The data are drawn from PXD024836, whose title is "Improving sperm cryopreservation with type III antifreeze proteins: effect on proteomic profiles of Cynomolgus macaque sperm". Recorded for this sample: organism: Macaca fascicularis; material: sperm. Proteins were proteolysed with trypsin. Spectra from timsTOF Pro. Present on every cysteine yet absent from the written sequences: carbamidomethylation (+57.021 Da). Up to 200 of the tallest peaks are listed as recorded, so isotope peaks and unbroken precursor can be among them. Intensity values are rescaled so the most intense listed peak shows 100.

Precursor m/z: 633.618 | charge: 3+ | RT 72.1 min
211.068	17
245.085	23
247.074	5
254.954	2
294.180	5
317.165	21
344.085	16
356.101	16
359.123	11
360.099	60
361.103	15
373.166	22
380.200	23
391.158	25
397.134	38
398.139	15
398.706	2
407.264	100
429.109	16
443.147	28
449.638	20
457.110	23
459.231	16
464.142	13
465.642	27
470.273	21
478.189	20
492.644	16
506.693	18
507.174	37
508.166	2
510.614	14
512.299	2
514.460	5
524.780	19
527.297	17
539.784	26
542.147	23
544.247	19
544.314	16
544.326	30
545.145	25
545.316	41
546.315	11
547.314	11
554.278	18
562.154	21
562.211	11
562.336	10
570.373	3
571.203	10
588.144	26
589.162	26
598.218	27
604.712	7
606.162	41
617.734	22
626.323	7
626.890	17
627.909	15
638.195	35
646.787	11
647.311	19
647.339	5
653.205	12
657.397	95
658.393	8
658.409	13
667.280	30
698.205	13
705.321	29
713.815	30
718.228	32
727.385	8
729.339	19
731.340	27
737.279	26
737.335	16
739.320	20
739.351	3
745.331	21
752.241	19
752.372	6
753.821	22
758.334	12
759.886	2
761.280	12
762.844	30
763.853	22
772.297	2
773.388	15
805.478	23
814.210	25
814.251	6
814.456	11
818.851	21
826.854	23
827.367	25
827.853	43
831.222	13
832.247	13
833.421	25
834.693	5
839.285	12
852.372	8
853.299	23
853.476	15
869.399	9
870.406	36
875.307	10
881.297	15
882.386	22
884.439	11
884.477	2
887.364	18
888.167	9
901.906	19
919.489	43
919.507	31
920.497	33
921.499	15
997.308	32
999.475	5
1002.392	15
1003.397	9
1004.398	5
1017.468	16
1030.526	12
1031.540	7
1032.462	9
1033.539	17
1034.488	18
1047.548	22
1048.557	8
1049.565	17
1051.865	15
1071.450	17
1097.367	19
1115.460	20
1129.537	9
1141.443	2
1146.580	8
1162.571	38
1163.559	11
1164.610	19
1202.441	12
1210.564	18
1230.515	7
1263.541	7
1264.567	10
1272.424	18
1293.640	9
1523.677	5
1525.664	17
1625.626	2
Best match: VFEDDMDQDFLHLFK [99%]
Modifications: none
Explained intensity: 16%
Bonds covered: 10 of 14
Marked peaks:
294.180: y2
407.264: y3
527.297: y4-NH3
544.326: y4
647.311: y10^2
657.397: y5
737.279: b6
753.821: y12-NH3^2
826.854: y13^2
919.507: y7
1030.526: y8-NH3
1047.548: y8
1048.557: y8 13C
1162.571: y9
1293.640: y10
1523.677: y12